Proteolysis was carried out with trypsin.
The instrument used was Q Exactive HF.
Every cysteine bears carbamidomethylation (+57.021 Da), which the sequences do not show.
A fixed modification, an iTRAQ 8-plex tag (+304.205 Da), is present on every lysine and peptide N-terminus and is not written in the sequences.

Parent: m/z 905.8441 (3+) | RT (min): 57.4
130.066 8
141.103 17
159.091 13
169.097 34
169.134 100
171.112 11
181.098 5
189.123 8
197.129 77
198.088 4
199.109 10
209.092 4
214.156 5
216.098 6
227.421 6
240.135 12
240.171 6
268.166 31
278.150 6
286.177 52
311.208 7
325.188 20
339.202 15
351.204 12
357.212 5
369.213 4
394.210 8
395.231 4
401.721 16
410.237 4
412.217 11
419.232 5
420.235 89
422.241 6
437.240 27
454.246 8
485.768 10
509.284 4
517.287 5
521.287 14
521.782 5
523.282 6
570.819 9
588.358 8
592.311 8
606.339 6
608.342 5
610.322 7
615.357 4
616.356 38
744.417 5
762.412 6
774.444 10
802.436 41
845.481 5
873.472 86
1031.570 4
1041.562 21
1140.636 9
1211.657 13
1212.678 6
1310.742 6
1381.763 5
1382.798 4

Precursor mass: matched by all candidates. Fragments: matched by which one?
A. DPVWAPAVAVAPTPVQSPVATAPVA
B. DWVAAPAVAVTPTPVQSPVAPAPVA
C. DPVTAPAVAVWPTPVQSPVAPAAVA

(A)
Matched b and y ions stand at 13 for A, 4 for B and 4 for C.

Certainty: fairly high, 90%
Peak annotations: 159.09 immonium W, 171.11 y2-H2O+, 189.12 y2+, 240.14 internal APA, 268.17 y3-H2O+, 286.18 y3+, 325.19 internal PVQ, 339.20 y4-H2O+, 357.21 y4+, 369.21 internal VAPT, 412.22 internal PVQS, 420.24 b1+, 454.25 internal PVWA, 517.29 b2+, 523.28 internal PTPVQ, 588.36 a3+, 616.36 b3+, 774.44 a4+, 802.44 b4+, 845.48 a5+, 873.47 b5+, 1041.56 b7+, 1140.64 b8+, 1211.66 b9+, 1310.74 b10+, 1381.76 b11+